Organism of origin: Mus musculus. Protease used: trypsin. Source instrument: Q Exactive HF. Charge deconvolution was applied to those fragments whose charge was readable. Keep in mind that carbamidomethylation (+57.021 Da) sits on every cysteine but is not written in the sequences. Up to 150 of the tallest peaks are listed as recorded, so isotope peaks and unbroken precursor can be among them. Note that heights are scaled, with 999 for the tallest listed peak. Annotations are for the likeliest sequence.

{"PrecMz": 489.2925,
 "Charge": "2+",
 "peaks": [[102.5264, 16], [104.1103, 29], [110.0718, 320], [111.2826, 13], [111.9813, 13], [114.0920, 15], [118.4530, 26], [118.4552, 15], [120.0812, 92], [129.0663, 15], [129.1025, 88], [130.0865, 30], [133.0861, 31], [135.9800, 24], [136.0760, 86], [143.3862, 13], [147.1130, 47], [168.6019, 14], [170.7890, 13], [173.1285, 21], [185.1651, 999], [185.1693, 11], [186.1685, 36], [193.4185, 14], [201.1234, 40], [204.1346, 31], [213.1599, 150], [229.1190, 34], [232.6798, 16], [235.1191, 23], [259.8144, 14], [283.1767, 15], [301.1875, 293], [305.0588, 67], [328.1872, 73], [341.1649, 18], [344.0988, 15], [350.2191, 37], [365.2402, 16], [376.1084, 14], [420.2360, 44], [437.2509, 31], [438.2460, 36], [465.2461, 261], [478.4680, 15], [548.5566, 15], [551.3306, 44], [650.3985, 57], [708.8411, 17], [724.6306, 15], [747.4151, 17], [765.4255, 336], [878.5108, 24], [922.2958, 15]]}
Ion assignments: 147.1130 = y1; 204.1346 = y2; 301.1875 = y3; 438.2460 = y4; 551.3306 = y5; 650.3985 = y6; 765.4255 = y7; 878.5108 = y8; 213.1599 = b2; 328.1872 = b3; 129.1025 = y1-H2O; 130.0865 = y1-NH3; 283.1767 = y3-H2O; 420.2360 = y4-H2O; 747.4151 = y7-H2O; 185.1651 = a2; 201.1234 = internal-ID-CO; 229.1190 = internal-ID; 235.1191 = internal-HP; 350.2191 = internal-VLH; 465.2461 = internal-DVLH; 110.0718 = imm(H); 186.1685 = a2 13C
Assignment: VIDVLHPGK (confident)
Formula: C45H76N12O12
Precursor mass error: -0.1 ppm
Explained intensity: 81%
Cleavages seen: 8 of 8
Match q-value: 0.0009
Taxon: Mus musculus
Cleavage: one end was not made by the enzyme
Order not fixed by the main ion series: none